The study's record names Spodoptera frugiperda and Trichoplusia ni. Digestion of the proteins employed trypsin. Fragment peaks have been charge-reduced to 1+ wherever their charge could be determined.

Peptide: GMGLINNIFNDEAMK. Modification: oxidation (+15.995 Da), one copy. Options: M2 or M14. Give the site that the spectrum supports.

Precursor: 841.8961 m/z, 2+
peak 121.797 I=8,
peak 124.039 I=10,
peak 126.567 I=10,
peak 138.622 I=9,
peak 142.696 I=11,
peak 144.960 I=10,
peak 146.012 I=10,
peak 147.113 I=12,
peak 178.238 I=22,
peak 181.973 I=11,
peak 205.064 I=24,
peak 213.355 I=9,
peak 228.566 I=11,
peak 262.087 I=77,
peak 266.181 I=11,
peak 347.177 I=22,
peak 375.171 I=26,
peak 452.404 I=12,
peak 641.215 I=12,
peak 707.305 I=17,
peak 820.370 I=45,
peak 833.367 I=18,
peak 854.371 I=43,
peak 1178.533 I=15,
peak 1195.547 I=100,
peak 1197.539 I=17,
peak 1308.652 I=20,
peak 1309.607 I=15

GM(+15.99)GLINNIFNDEAMK, modified at M2. Looking at b3 at 262.087, y7 at 854.371 and y10 at 1195.547, the match is with M2, not with M14.

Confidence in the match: secure, 99%
What each peak is: 147.113 [y1], 205.064 [b2], 262.087 [b3], 347.177 [a4], 375.171 [b4], 707.305 [y6], 854.371 [y7], 1195.547 [y10]